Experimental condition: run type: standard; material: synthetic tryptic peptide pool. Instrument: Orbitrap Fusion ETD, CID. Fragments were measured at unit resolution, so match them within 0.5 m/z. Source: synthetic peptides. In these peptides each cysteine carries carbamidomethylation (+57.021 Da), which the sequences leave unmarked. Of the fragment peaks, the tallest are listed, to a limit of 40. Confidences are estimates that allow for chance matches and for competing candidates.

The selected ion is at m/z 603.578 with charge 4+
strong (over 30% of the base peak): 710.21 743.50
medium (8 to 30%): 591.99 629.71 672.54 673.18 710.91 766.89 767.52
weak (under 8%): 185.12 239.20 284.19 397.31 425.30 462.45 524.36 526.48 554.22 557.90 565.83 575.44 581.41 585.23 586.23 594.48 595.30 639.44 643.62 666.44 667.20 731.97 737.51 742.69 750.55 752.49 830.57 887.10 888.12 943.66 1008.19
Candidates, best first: {"IAVLELICDVHNPGQDLVIHR": "99%"}
Formula: C106H175N31O31S | Intensity explained: 72% | Cleavages seen: 8 of 20 | Measured neutral mass: 2410.283 Da | Order not fixed by the main ion series: I1-A2, I7-D16, I19-R21
Peak identities: b2 185.12 | b3 284.19 | b4 397.31 | y3 425.30 | y4 524.36 | b5 526.48 | y10-H2O^2 565.83 | y15^3 591.99 | y16^3 629.71 | b6 639.44 | y17^3 672.54 | y18^3 710.21 | y19^3 743.50 | b14^2 or y20^3 766.89 | b16^2 888.12